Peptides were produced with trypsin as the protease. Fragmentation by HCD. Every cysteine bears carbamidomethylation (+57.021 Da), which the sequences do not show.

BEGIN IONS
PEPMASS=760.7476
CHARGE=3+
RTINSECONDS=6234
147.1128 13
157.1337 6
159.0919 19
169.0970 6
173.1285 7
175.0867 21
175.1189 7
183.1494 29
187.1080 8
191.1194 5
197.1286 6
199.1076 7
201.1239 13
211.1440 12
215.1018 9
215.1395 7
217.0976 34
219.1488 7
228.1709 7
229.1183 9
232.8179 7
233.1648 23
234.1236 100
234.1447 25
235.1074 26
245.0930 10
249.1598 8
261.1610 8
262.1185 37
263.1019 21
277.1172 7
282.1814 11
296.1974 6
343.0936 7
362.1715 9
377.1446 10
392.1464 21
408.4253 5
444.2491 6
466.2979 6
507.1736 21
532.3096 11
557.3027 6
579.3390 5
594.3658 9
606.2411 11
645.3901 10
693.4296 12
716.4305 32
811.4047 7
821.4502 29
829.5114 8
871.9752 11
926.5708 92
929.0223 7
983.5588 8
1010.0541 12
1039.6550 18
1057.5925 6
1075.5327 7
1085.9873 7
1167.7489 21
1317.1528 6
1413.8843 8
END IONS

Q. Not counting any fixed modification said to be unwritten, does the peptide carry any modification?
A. Nope.

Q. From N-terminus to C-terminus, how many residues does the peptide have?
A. It contains 20 residues.

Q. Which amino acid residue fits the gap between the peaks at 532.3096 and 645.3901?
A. The residue mass of leucine or isoleucine (L/I) is 113.0841, which matches the gap of 113.0805.

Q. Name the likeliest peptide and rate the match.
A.
* NFDFEDVFVKIPLAIAQVSK	99%

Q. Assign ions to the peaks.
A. 147.1128 y1 | 169.0970 int VS-H2O | 183.1494 int IP-CO | 187.1080 int VS | 211.1440 int IP | 215.1018 int DV | 228.1709 int VK | 234.1236 a2 | 234.1447 y2 | 235.1074 int FD-CO | 245.0930 b2-NH3 | 262.1185 b2 | 263.1019 int FD | 277.1172 int FE | 282.1814 int PLA | 362.1715 int DVF | 377.1446 b3 | 392.1464 int DFE | 444.2491 y4-NH3 | 507.1736 int DFED | 532.3096 y5 | 645.3901 y6 | 716.4305 y7 | 829.5114 y8 | 926.5708 y9 | 1010.0541 y18²⁺ | 1039.6550 y10 | 1167.7489 y11 | 1413.8843 y13

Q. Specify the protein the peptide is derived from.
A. NADH dehydrogenase [ubiquinone] 1 alpha subcomplex subunit 9, mitochondrial (K9K273), residues 138 to 157; the same sequence is also encoded elsewhere (other genes: 1).

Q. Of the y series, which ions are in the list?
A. y1, y2, y5, y6, y7, y8, y9, y10, y11, y13 and y18.

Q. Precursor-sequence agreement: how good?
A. From the calculated m/z, 760.7473, an error of +0.4 ppm follows.

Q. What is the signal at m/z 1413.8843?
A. m/z 1413.8843 is identified as y13, representing the last 13 residues (FVKIPLAIAQVSK), charge 1+.